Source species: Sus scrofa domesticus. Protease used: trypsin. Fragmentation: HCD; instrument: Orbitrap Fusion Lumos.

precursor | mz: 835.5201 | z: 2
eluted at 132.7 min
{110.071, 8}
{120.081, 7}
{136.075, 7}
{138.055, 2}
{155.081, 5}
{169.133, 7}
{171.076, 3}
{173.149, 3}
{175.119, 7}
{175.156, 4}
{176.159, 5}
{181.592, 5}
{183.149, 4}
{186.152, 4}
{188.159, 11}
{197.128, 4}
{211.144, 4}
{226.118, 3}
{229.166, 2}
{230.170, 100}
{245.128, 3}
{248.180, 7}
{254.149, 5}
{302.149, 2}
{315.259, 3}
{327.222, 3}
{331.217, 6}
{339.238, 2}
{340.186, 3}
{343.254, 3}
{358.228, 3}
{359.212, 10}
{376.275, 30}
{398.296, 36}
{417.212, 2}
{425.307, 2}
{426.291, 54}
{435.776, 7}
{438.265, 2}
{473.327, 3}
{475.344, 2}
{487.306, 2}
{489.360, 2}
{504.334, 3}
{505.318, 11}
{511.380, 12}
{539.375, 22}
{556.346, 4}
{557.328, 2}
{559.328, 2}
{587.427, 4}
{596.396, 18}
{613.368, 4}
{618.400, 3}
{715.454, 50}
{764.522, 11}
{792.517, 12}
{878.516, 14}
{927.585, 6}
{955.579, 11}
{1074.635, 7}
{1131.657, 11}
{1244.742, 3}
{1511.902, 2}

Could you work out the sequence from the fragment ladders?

With m/z 835.5201 and charge 2+, the precursor has a neutral mass of 1669.026 Da.

y series from the C-terminal end, starting value H2O + H+ (19.018):
y1 376.275: +357.257 = K(+229.16)
y2 505.318: +129.043 = E
y3 618.400: +113.082 = L/I
y4 715.454: +97.054 = P
y5 878.516: +163.062 = Y
y7 1074.635: +196.119 = a gap (could be P + V, in either order)
y8 1131.657: +57.022 = G
y9 1244.742: +113.085 = L/I
From the last y ion to the whole peptide (MH+): 425.29 = a gap (could be P + V, after taking off the terminal +229.16, in either order)

Series: b; read from: N-terminus; start: a proton (1.007):
b1 327.222: +326.215 = P with the terminal +229.16
b2 426.291: +99.069 = V
b3 539.375: +113.084 = L/I
b4 596.396: +57.021 = G
b6 792.517: +196.121 = a gap (could be P + V, in either order)
b7 955.579: +163.062 = Y

From these steps alone: [TMT6plex]-PVLG[196.121]YPLEK[TMT6plex]. Read L as L or I.

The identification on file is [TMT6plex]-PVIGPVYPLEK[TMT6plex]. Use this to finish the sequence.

196.121: PV, 196.121 by calculation
Total: 1669.022 Da calculated, 1669.026 Da from the precursor.

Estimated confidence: confident, 99%
Peak annotations:
- 376.275: y1+ +K[TMT6plex]
- 505.318: y2+ +E
- 618.400: y3+ +L
- 715.454: y4+ +P
- 878.516: y5+ +Y
- 1074.635: y7+ +PV
- 1131.657: y8+ +G
- 1244.742: y9+ +I
- 327.222: b1+ +[TMT6plex]-P
- 426.291: b2+ +V
- 539.375: b3+ +I
- 596.396: b4+ +G
- 792.517: b6+ +PV
- 955.579: b7+ +Y
- 487.306: y2-H2O+
- 557.328: y8-H2O++
- 398.296: a2+
- 511.380: a3+
- 764.522: a6+
- 927.585: a7+
- 155.081: internal GP
- 169.133: internal PV-CO
- 183.149: internal PL-CO
- 197.128: internal PV
- 211.144: internal PL
- 254.149: internal GPV
- 340.186: internal PLE
- 417.212: internal GPVY
- 136.075: immonium Y
- 230.170: cleaved tag